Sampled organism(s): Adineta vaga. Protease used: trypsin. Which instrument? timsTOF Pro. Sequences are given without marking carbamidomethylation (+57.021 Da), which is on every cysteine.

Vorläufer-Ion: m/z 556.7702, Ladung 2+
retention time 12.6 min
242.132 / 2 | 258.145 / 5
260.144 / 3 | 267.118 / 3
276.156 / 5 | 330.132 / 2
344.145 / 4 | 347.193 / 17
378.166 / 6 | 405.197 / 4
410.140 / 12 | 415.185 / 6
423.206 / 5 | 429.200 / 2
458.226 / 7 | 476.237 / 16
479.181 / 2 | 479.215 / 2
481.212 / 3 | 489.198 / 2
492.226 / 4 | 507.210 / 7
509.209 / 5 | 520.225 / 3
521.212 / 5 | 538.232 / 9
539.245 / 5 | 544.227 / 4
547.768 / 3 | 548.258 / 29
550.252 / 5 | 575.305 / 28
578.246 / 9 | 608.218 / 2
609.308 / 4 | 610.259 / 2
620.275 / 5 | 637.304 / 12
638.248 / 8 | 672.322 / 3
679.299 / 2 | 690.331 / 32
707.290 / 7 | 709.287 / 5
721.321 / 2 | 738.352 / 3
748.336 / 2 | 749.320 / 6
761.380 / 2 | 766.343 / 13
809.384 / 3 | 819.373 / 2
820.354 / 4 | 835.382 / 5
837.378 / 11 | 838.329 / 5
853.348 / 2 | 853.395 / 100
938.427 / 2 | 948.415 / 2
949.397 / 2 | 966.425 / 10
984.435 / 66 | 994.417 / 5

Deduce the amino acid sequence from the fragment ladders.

Precursor neutral mass is 1111.526 Da (m/z 556.7702, charge state 2+).

y ladder from the C-terminus, baseline water + proton = 19.018:
y2 276.156: +257.138 = a gap that fits E + K, or R + T (order open)
y3 347.193: +71.037 = A
y4 476.237: +129.044 = E
y5 575.305: +99.068 = V
y6 690.331: +115.026 = D
y7 853.395: +163.064 = Y
y8 984.435: +131.040 = M
From: last y ion; to: whole peptide (MH+); difference: 128.10 = K

b series read N-terminus first; origin at a proton (1.007):
b2 260.144: +259.137 = a gap that fits K + M (order open)
b3 423.206: +163.062 = Y
b4 538.232: +115.026 = D
b5 637.304: +99.072 = V
b6 766.343: +129.039 = E
b7 837.378: +71.035 = A
b8 966.425: +129.047 = E
Final b -> MH+ less water: 128.10 = K

The matching sequence is KMYDVEAEK, which has a calculated mass of 1111.522 Da.

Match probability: 99%
Annotated peaks: b(2)-H2O = 242.13, y(2)-H2O = 258.15, b(2) = 260.14, y(2) = 276.16, int EAE = 330.13, int DVE = 344.15, y(3) = 347.19, int YDV = 378.17, b(3)-H2O = 405.20, int MYD = 410.14, int DVEA = 415.19, b(3) = 423.21, int VEAE = 429.20, y(4)-H2O = 458.23, y(4) = 476.24, int YDVE = 507.21, int MYDV = 509.21, b(4)-H2O = 520.23, b(4)-NH3 = 521.21, b(4) = 538.23, prec-H2O++ = 547.77, prec-NH3++ = 548.26, y(5) = 575.31, a(5) = 609.31, b(5)-NH3 = 620.28, b(5) = 637.30, y(6)-H2O = 672.32, y(6) = 690.33, a(6) = 738.35, b(6)-H2O = 748.34, b(6)-NH3 = 749.32, b(6) = 766.34, a(7) = 809.38, b(7)-H2O = 819.37, b(7)-NH3 = 820.35, y(7)-H2O = 835.38, b(7) = 837.38, y(7) = 853.40, a(8) = 938.43, b(8)-H2O = 948.42, b(8)-NH3 = 949.40, b(8) = 966.43, y(8) = 984.44